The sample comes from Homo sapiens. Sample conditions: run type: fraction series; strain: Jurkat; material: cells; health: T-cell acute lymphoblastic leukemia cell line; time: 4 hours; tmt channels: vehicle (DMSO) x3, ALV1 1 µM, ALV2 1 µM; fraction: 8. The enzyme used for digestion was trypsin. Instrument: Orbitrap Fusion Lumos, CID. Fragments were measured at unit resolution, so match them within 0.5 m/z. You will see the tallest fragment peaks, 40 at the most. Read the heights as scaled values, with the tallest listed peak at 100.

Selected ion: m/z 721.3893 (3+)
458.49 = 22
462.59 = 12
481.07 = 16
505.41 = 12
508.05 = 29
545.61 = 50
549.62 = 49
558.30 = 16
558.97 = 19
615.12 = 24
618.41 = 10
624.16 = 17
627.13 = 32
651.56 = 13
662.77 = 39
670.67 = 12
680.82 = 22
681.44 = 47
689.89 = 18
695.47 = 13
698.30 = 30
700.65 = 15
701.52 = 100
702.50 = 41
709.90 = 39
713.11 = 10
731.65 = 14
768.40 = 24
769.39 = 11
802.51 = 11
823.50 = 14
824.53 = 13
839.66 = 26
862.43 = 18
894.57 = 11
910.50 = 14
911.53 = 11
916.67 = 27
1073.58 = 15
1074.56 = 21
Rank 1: [TMT6plex]-FLQHC[Carbamidomethyl]VTMNTPVEK[TMT6plex] [very high]
Modifications: a TMT 6/10/11-plex tag on the N-terminus, carbamidomethylation on C5 and a TMT 6/10/11-plex tag on K14
Monoisotopic mass: 2161.1430 Da
Explained intensity: 34%
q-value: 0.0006
Source protein: Leucine-rich PPR motif-containing protein, mitochondrial (LRPPRC, P42704)
Location: 376-389
Organism: Homo sapiens
Measured neutral mass: 2161.146 Da
Cleavage: one end was not made by the enzyme
Ions assigned: 458.49 (b(5) 2+), 505.41 (y(2)), 508.05 (b(6) 2+), 558.30 (b(7) 2+ or y(12) 3+), 618.41 (b(3)), 624.16 (b(8) 2+ or y(9) 2+), 680.82 (b(9) 2+), 701.52 (y(4)), 702.50 (y(4) M+1), 731.65 (b(10) 2+), 802.51 (y(5)), 916.67 (y(6))